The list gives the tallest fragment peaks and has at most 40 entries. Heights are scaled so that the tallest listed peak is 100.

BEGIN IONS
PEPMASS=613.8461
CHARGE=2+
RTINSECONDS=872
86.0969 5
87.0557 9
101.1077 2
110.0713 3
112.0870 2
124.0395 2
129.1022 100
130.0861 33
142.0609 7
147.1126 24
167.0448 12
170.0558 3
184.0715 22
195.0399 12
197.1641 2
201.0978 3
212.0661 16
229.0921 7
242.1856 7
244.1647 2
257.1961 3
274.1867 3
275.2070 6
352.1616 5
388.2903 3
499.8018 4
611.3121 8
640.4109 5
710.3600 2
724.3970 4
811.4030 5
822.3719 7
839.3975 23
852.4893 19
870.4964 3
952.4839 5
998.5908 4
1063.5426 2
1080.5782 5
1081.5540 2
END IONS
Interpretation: NNPDRLELKK - 0.99
Modified residues: none
Formula: C52H91N17O17
Backbone bonds with an ion: 5 of 9
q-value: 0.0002
Source protein: Large ribosomal subunit protein bL33 (rpmG, A0A0B6AB63)
Taxon: Priestia megaterium
Order not fixed by the main ion series: P3-L6
Ion assignments:
147.1126	y1+
275.2070	y2+
388.2903	y3+
998.5908	y8+
499.8018	y8++
229.0921	b2+
710.3600	b6+
839.3975	b7+
952.4839	b8+
1080.5782	b9+
129.1022	y1-H2O+
130.0861	y1-NH3+
257.1961	y2-H2O+
212.0661	b2-NH3+
822.3719	b7-NH3+
1063.5426	b9-NH3+
87.0557	a1+
201.0978	a2+
811.4030	a7+
242.1856	int(LK)
611.3121	int(PDRLE)
724.3970	int(PDRLEL)
86.0969	Imm-L/I
101.1077	Imm-K
112.0870	Imm-R-NH3

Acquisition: Organism: Priestia megaterium NBRC 15308 = ATCC 14581. The sample: strain: NBRC 15308 (ATCC 14581). enzyme=trypsin. Mass spectrometer used: Q Exactive.